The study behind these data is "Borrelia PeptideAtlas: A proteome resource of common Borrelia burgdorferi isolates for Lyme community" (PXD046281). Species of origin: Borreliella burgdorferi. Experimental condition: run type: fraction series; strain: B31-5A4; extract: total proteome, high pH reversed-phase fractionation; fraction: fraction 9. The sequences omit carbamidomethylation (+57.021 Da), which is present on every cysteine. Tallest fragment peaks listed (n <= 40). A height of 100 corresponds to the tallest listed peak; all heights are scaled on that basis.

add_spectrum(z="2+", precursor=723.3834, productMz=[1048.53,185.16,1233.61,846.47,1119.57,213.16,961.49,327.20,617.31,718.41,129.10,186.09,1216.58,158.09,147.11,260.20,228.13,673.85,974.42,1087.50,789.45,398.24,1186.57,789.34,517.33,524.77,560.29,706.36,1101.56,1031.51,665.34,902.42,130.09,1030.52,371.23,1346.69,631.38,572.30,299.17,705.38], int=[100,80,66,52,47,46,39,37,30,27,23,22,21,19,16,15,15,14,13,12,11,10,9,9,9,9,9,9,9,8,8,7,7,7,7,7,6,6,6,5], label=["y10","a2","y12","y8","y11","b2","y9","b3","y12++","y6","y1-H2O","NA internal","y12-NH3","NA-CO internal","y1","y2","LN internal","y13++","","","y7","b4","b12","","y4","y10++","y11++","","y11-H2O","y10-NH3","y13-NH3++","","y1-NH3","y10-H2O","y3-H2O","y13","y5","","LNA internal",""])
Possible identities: {"VLNASN(+0.98)GASNKELK": "near certain"}
Mods: deamidation on N6 | Elemental formula: C60H104N18O23 | Precursor error: +0.1 ppm | Share of listed intensity explained: 93% | Bond coverage: 12 of 13 | Observed mass: 1444.752 Da